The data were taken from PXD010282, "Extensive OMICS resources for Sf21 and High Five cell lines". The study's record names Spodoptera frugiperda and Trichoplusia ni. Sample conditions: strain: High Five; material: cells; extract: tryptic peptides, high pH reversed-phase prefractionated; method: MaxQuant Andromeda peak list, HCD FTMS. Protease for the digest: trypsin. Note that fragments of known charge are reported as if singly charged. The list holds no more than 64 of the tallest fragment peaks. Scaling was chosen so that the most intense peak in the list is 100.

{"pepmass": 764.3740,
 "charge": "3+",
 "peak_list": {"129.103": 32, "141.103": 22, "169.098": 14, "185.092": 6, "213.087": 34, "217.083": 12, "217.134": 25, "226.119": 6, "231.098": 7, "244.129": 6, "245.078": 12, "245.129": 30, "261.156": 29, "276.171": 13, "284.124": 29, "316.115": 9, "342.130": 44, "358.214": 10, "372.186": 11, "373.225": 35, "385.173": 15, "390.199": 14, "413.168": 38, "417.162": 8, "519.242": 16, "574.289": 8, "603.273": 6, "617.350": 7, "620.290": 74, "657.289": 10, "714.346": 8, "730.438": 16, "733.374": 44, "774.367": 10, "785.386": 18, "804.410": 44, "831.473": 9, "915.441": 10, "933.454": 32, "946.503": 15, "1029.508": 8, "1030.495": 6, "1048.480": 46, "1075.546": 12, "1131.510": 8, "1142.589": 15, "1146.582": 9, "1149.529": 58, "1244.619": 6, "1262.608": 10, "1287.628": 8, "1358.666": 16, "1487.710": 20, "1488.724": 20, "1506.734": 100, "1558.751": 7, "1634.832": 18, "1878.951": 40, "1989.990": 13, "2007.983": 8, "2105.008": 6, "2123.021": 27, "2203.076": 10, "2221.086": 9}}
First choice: APDEPFKPFLTDEAITEENK
Est. probability: 0.99
Calculated mass: 2290.1005 Da
Precursor mass error: -0.1 ppm
Intensity explained: 90%
Cleavages seen: 15 of 19
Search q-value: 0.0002
Source protein: non-specific serine/threonine protein kinase (LOC113505822, A0A7E5WUE4)
Protein's organism: Trichoplusia ni
Order not shown by the fragments: A1-P2, P5-F6, P8-F9, N19-K20
Annotated peaks:
- y1-H2O, 129.103
- a2, 141.103
- b2, 169.098
- PD-CO internal, 185.092
- PD internal, 213.087
- TD internal, 217.083
- PF-CO internal, 217.134
- TE internal, 231.098
- y2-NH3, 244.129
- DE internal, 245.078
- PF internal, 245.129
- y2, 261.156
- FK internal, 276.171
- b3, 284.124
- DEA internal, 316.115
- PDE internal, 342.130
- PFL internal, 358.214
- y3-H2O, 372.186
- PFK internal, 373.225
- a4, 385.173
- y3, 390.199
- b4, 413.168
- TDEA internal, 417.162
- y4, 519.242
- PFLTD internal, 574.289
- PFKPF internal, 617.350
- y5, 620.290
- b6, 657.289
- PDEPFK internal, 714.346
- y6, 733.374
- b7, 785.386
- y7, 804.410
- y8-H2O, 915.441
- y8, 933.454
- b9, 1029.508
- y9, 1048.480
- y10-H2O, 1131.510
- b10, 1142.589
- y10, 1149.529
- y11, 1262.608
- b12, 1358.666
- b13, 1487.710
- y13-H2O, 1488.724
- y13, 1506.734
- b14, 1558.751
- y14, 1634.832
- y16, 1878.951
- y17-H2O, 1989.990
- y17, 2007.983
- y18-H2O, 2105.008
- y18, 2123.021